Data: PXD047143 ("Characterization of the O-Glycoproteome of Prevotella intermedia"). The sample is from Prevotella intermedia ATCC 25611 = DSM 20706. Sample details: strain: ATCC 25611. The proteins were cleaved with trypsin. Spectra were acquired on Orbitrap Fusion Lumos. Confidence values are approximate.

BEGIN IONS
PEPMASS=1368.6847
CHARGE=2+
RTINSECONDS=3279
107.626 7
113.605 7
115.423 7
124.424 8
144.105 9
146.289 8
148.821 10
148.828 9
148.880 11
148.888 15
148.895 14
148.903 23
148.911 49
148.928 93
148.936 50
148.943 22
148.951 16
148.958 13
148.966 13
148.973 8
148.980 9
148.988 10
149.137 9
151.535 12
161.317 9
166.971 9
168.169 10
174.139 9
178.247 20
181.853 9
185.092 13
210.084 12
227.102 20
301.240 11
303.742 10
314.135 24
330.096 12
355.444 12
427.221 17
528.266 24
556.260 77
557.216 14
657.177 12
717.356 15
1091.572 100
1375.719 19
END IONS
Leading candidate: SPELEIPEGVFYNGIPQTNLYVEK
Probability correct: 0.90
Precursor mass error: -5.3 ppm
Matched intensity: 32%
Bonds covered: 6 of 23
Observed mass: 2735.355 Da
Order not fixed by the main ion series: S1-P2, I6-Y12, N13-I15, P16-K24
Ions assigned: y9 = 1091.572, y12 = 1375.719, b2 = 185.092, b3 = 314.135, b4 = 427.221, b5 = 556.260, a5 = 528.266, int PQTNLY = 717.356